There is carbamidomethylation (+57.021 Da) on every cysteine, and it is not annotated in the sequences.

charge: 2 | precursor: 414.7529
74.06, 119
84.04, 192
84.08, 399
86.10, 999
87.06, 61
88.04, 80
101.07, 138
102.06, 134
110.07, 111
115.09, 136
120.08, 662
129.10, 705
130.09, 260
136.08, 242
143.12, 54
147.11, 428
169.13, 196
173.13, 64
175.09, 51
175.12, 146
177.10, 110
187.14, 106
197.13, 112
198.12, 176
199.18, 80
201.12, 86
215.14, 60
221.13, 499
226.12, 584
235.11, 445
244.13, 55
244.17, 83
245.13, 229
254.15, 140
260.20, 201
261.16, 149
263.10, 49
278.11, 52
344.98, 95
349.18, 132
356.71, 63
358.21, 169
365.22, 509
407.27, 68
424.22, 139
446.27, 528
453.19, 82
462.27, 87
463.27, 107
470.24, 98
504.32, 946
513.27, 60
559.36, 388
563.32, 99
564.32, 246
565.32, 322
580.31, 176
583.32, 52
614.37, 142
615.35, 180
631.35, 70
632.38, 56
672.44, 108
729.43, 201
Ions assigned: 147.11 [y1 +K], 261.16 [y2 +N], 446.27 [y4 +KG], 559.36 [y5 +L], 672.44 [y6 +I], 129.10 [y1-H2O], 130.09 [y1-NH3], 244.13 [y2-NH3], 365.22 [b3-H2O], 84.08 [imm. K-NH3], 86.10 [imm. L/I], 87.06 [imm. N]
Top candidate: (ac)-NILKGNK (secure, 99%)
Modifications: acetylation on the N-terminus
Chemical formula: C36H65N11O11
Calculated monoisotopic mass: 827.4865 Da
Matched intensity: 34%
Bond coverage: 5 of 6
Residues the ladder does not order: K4-G5

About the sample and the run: The sample under study is from Borreliella burgdorferi. The sample: run type: fraction series; strain: B31-5A4; extract: total proteome, high pH reversed-phase fractionation; fraction: fraction 11.